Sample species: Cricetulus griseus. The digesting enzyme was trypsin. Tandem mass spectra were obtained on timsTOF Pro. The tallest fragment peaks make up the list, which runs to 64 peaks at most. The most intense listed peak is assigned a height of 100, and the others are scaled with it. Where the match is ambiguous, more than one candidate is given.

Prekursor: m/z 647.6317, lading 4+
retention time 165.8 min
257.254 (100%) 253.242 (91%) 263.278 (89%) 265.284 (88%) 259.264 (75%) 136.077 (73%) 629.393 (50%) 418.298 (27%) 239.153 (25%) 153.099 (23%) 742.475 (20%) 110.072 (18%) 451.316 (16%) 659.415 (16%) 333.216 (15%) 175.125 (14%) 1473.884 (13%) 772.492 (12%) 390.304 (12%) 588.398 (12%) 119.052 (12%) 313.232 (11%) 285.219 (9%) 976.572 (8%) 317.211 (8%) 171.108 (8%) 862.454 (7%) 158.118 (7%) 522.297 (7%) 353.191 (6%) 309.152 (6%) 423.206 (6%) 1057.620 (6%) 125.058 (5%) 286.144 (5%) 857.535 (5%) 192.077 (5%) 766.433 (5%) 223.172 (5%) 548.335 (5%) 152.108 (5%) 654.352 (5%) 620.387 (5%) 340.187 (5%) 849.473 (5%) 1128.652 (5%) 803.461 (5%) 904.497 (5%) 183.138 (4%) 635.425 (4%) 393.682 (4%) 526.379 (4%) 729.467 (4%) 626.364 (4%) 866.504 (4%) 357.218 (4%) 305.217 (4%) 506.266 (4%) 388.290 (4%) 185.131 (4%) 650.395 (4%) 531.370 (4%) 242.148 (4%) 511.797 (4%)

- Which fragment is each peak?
  y1+ +K[TMTpro] (451.32), y3+ +AH (659.42), y4+ +L (772.49), y7+ +GPM (1057.62), y8+ +A (1128.65), b1+ +[TMTpro]-I (418.30), b3+ +PN (629.39), b4+ +I (742.48), b6+ +YA (976.57), a1+ (390.30), internal-AIG (242.15), imm. H (110.07), imm. Y (136.08)

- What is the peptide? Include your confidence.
  [TMTpro]-IPNIYAIGDVVAGPMLAHK[TMTpro]
Est. probability: 99%
Alternative assignments: none

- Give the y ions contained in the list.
  y1, y3, y4, y7 and y8.

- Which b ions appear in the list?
  b1, b3, b4 and b6.

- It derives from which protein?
  Dihydrolipoyl dehydrogenase, mitochondrial (DLD, Q8CIZ7), residues 347 to 365; it is shared, with other genes numbering 1.